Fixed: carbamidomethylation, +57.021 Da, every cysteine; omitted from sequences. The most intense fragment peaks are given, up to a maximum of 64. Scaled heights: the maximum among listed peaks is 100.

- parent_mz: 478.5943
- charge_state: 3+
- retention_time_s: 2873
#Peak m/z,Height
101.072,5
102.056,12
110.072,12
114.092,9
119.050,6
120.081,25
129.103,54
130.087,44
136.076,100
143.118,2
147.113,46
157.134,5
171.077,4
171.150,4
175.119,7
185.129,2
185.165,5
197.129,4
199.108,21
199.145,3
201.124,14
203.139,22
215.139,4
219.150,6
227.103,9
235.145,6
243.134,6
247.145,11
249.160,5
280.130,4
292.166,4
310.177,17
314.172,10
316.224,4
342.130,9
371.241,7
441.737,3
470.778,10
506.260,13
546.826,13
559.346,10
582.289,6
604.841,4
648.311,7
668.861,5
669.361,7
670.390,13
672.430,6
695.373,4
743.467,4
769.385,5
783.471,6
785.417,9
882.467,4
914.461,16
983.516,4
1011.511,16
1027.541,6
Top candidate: PEDVRTALELYK
Probability: 99%
Elemental formula: C64H104N16O21 | Theoretical neutral mass: 1432.7562 Da | Precursor mass error: +3.4 ppm | Bonds covered: 8 of 11 | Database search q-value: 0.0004 | Protein: Complement component 4 binding protein alpha (C4BPA, A0A3Q2HVB6) | Location: 679-690 | Organism: Equus caballus | Stretches of unproven order: V4-A7
Annotated peaks: imm(E) 102.056, y1-18 129.103, y1-17 130.087, imm(Y) 136.076, y1 147.113, internal AL-28 157.134, internal AL 185.129, a2 199.108, internal LE-28 215.139, b2 227.103, internal LE 243.134, y2-18 292.166, y2 310.177, internal ALE 314.172, b3 342.130, b8^2+ 441.737, b9^2+ 506.260, y9^2+ 546.826, y11^2+ 668.861, y11^2+ iso1 669.361, b7 769.385, b8 882.467, a9 983.516, b9 1011.511

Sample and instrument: Sample source (organism): Equus caballus. Recorded for this sample: material: synovial fluid; extract: ProteoMiner depleted. Proteins were digested with trypsin. For these measurements the instrument was Q Exactive.